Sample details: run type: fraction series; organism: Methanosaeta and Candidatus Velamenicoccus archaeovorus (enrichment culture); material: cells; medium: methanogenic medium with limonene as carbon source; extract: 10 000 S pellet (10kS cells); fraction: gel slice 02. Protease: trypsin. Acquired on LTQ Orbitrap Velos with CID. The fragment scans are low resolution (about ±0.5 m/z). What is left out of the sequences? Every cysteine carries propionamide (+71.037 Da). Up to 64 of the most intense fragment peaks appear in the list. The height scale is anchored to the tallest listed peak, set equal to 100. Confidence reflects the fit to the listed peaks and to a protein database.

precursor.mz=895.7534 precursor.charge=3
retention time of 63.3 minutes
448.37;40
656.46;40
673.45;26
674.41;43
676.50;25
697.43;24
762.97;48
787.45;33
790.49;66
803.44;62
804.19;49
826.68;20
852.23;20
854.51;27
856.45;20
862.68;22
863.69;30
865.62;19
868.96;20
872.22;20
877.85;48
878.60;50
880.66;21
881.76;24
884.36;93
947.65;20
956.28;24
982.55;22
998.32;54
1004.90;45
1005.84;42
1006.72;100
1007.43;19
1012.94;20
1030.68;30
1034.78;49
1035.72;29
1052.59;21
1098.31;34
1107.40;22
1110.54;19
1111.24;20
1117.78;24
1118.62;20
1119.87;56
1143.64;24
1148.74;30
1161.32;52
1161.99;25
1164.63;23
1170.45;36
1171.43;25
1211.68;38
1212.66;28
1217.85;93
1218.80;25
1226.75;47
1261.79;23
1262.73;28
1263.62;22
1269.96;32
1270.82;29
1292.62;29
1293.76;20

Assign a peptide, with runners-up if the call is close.
1. MTIQTVTADSIMMNNEDNDITLSK, confident, 99%

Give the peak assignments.
m/z 448.37: y4
m/z 674.41: b6
m/z 676.50: y6
m/z 697.43: y12 2+
m/z 762.97: y13 2+
m/z 790.49: y7
m/z 826.68: b15 2+
m/z 956.28: y17 2+
m/z 1006.72: y18 2+
m/z 1110.54: b20-H2O 2+
m/z 1119.87: b20 2+
m/z 1143.64: b11-H2O
m/z 1170.45: y21 2+ or b21 2+
m/z 1226.75: b22 2+
m/z 1262.73: y11
m/z 1263.62: y11 M+1
m/z 1269.96: b23 2+
m/z 1292.62: b12
m/z 1293.76: b12 M+1

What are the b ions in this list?
b6, b12, b15, b20, b22 and b23.

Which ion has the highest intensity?
The m/z 1006.72 peak is y18 2+, meaning the last 18 residues (TADSIMMNNEDNDITLSK), charge 2+.